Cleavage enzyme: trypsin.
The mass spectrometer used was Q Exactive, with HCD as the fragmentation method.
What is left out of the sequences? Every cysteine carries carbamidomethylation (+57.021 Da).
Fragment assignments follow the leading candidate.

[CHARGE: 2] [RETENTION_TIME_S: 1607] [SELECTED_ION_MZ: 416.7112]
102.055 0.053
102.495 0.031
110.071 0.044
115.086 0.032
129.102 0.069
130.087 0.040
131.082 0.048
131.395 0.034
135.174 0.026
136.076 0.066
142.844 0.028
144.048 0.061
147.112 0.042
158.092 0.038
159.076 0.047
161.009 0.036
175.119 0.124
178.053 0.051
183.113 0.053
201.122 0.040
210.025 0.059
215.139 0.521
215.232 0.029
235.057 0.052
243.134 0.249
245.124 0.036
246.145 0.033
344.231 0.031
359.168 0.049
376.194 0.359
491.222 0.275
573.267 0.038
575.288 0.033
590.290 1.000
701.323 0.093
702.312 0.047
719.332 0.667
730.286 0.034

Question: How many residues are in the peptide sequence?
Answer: Residues: 7.

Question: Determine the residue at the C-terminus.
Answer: Arginine, symbol R.

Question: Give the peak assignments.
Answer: y5 590.29, y6 719.33, a2 215.14, y3 376.19, y4 491.22, b2 243.13, y1 175.12, y6-H2O 701.32, imm. E 102.06, y3-NH3 359.17, y6-NH3 702.31, y1-NH3 158.09, y5-NH3 573.27, y2-NH3 245.12

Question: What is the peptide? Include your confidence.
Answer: {"IEVDNSR": "99%"}

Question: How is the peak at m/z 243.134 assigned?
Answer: At m/z 243.134: b2, corresponding to the first 2 residues (IE), charge 1+.

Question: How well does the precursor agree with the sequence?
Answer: m/z (calc) = 416.7116; error = -1.0 ppm.

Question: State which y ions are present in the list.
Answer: y1, y3, y4, y5 and y6.